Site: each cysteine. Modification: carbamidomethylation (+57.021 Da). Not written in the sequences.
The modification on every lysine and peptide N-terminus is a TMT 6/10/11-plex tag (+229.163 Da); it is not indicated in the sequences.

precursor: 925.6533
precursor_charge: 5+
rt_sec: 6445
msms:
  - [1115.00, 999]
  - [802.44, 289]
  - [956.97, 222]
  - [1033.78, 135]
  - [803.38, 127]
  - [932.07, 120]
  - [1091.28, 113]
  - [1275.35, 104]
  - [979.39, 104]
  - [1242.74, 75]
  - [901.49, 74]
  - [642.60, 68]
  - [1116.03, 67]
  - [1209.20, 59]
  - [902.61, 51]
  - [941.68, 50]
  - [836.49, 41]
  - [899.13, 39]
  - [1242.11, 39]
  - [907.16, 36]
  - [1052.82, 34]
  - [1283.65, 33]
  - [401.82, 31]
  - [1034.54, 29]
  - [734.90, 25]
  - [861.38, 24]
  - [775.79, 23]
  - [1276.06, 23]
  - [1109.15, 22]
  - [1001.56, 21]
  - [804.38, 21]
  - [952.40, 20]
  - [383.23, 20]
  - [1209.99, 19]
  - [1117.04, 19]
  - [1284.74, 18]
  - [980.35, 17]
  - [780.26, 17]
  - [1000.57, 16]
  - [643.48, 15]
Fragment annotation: 802.44 [y8] | 401.82 [y8^2+] | 901.49 [y9 +V] | 1000.57 [y10 +V] | 1283.65 [y13 +PGE] | 642.60 [y13^2+] | 979.39 [b22^3+] | 1033.78 [b23^3+ +Y] | 1091.28 [b25^3+ +GD] | 1115.00 [b26^3+ +A] | 1275.35 [b31^3+] | 956.97 [y19-18^2+] | 902.61 [y9 iso1] | 1284.74 [y13 iso1]
What it could be:
1. ETEDVDCPGHGEPDVLKDELQLYGDAPGEVVPSGESGLR (0.90)
Modifications: only the fixed ones; Formula: C192[13C]8H313N49[15N]2O72S; Monoisotopic mass: 4623.2328 Da; Bond coverage: 7 of 38; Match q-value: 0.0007; Protein's organism: Homo sapiens

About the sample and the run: Species sampled: Homo sapiens. Recorded for this sample: fraction: 5. Protein cleavage by trypsin. The measurements used Orbitrap Fusion Lumos as the mass spectrometer and CID for fragmentation. MS2 resolution: low (0.5 m/z tolerance).